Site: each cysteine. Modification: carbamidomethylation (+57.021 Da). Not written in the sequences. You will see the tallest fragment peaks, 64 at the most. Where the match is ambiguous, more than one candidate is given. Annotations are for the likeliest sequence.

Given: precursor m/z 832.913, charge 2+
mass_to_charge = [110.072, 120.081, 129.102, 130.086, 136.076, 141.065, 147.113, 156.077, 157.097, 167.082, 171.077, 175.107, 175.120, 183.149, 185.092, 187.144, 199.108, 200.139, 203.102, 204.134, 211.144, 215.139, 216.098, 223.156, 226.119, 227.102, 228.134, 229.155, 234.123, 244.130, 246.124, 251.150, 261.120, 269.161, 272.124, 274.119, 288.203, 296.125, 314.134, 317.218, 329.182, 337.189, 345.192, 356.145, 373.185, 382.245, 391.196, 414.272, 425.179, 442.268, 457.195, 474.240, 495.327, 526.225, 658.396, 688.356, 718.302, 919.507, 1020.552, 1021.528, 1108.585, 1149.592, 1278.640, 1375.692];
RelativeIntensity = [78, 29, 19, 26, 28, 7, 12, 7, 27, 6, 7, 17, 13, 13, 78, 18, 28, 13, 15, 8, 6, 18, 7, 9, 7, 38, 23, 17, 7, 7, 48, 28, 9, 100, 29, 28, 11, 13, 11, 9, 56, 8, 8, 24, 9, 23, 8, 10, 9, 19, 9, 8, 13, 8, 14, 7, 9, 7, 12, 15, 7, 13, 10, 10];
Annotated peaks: y(2) = 269.161, y(3) = 382.245, y(4) = 495.327, y(5) = 658.396, y(7) = 919.507, y(8) = 1020.552, y(9) = 1149.592, y(10) = 1278.640, y(11) = 1375.692, y(11)^2 = 688.356, b(2) = 203.102, y(2)-18 = 251.150, b(2)-18 = 185.092, b(3)-18 = 272.124, a(2) = 175.107, PE-28 internal = 199.108, TN internal = 216.098, PE internal = 227.102, SPE-18 internal = 296.125, SPE internal = 314.134, PEE internal = 356.145, NFY internal = 425.179, PEET internal = 457.195, PEETNF internal = 718.302, immonium H = 110.072, immonium F = 120.081, immonium Y = 136.076
Likeliest peptide: TTSPEETNFYLLHL
Est. probability: 99%
Competing matches: none close
Elemental formula: C76H113N17O25 | Theoretical neutral mass: 1663.8094 Da | Share of listed intensity explained: 55% | Bond coverage: 10 of 13 | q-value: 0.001 | Specificity: one end was not made by the enzyme

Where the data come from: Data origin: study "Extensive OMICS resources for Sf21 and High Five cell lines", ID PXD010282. Species listed for the study: Spodoptera frugiperda and Trichoplusia ni. Conditions of this sample: strain: Sf21; material: cells; extract: tryptic peptides, high pH reversed-phase prefractionated; method: MaxQuant Andromeda peak list, HCD FTMS. Proteins were digested with trypsin. Processing: isotope clusters collapsed and converted to charge 1; other peaks left as measured.